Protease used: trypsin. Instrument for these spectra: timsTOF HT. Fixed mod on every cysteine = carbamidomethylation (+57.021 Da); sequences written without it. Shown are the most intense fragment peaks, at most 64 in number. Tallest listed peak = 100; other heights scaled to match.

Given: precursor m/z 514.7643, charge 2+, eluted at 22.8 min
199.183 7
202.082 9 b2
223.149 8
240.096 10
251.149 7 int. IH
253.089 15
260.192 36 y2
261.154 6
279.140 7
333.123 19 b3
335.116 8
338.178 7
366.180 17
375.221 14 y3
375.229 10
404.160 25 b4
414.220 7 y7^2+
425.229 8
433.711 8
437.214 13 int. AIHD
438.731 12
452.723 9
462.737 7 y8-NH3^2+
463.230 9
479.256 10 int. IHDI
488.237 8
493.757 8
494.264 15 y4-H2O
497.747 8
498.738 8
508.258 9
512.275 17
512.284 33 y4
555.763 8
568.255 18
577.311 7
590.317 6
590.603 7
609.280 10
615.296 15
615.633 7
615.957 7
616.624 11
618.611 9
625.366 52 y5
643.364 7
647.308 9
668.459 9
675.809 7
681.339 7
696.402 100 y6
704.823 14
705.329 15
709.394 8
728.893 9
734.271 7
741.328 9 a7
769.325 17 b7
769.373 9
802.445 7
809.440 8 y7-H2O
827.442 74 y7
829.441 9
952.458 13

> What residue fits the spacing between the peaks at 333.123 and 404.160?
Observed 71.037, residue mass 71.037, matched to alanine (A).

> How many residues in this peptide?
It contains 9 residues.

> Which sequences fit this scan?
SNMAIHDIK
Certainty: 99%